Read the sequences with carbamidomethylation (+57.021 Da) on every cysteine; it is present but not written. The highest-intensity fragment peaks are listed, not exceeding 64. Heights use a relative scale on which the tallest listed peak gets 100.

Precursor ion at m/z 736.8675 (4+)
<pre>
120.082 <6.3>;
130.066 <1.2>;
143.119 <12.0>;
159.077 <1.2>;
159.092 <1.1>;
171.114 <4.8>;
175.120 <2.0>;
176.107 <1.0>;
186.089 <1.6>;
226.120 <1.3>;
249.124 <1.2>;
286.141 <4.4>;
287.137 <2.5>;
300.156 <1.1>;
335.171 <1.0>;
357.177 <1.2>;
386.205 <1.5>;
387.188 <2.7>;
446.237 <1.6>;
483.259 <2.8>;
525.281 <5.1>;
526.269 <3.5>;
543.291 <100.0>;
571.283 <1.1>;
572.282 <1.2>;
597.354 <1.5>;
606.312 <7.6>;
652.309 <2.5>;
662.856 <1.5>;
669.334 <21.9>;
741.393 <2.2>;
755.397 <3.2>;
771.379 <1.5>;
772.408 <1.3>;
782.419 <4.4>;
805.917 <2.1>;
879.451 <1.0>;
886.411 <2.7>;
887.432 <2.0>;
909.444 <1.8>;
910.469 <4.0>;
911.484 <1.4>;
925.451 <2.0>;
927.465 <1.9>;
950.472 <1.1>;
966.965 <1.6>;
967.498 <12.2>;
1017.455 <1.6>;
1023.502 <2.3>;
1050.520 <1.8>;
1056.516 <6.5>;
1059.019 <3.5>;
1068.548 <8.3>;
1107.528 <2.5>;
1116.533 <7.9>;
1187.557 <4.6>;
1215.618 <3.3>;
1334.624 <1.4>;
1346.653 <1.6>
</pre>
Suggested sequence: AVDALDRWEMFTGQLPATRQDPPSSR
Confidence: 0.99
Elemental formula: C127H198N38O41S
Theoretical neutral mass: 2943.4297 Da
Mass error: +3.8 ppm
Share of listed intensity explained: 71%
Backbone bonds with an ion: 14 of 25
Taxon: Homo sapiens
Observed mass: 2943.441 Da
Order taken from the database: A1-V2, L5-R7, G13-Q14, P16-D21, P23-S25
Annotated peaks: 543.29 -> y5 | 669.33 -> internal PATRQD | 143.12 -> a2 | 606.31 -> y11(2+) | 1056.52 -> b9 | 120.08 -> imm(F) | 525.28 -> y5-18 | 171.11 -> b2 | 1187.56 -> b10 | 286.14 -> b3 | 526.27 -> y5-17 | 755.40 -> y14(2+) | 287.14 -> internal TGQ | 741.39 -> b7 | 805.92 -> y15(2+) | 175.12 -> y1 | 925.45 -> y24(3+) | 927.47 -> b8 | 446.24 -> y4 | 186.09 -> internal GQ | 662.86 -> y12(2+) | 1334.62 -> b11 | 159.08 -> internal TG | 249.12 -> internal FT | 357.18 -> b4 | 159.09 -> imm(W) | 300.16 -> internal DAL | 879.45 -> y16(2+)

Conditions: The sample was prepared from Homo sapiens. Proteins were cut into peptides with trypsin. For these spectra the fragmentation method was HCD.